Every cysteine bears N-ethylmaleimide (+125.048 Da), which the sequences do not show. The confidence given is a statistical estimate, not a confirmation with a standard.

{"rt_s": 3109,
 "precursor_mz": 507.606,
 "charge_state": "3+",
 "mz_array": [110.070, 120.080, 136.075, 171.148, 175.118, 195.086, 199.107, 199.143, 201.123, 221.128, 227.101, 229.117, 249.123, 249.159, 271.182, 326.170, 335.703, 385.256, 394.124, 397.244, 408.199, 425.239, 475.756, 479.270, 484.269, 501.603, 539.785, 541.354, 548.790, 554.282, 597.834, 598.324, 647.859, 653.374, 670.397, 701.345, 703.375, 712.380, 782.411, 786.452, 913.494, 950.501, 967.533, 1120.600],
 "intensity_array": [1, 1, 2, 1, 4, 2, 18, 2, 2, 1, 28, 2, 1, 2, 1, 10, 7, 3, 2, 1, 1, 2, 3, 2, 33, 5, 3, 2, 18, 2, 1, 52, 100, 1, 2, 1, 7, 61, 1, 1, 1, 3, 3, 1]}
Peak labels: 175.118 y1, 385.256 y3, 541.354 y4, 271.182 y4++, 670.397 y5, 335.703 y5++, 967.533 y8, 484.269 y8++, 548.790 y9++, 598.324 y10++, 647.859 y11++, 712.380 y12++, 227.101 b2, 326.170 b3, 425.239 b4, 554.282 b5, 653.374 y5-NH3, 782.411 y6-NH3, 950.501 y8-NH3, 475.756 y8-NH3++, 539.785 y9-H2O++, 703.375 y12-H2O++, 199.107 a2, 397.244 a4, 501.603 precursor-H2O+++, 171.148 int(VV-CO), 199.143 int(VV), 201.123 int(EV-CO), 229.117 int(EV)
Best match: PEVVEPAEERPIR
Posterior probability: 99%
Lower-ranked matches: none in contention
Formula: C66H109N19O22
Calculated mass: 1519.7995 Da
Intensity explained: 95%
Bond coverage: 9 of 12
Protein match: L-ornithine N(5)-monooxygenase [NAD(P)H] (FGENESH: predicted gene_15.170, A0A0K3CPW6)
Protein's organism: Rhodotorula toruloides
Measured neutral mass: 1519.796 Da
Termini: one end was not made by the enzyme
Order not shown by the fragments: P6-E8, P11-I12

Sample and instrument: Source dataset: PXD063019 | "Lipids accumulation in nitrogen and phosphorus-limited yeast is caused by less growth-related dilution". Species listed for the study: Yarrowia lipolytica and Rhodotorula toruloides. Protease: trypsin. The fragments were produced by HCD.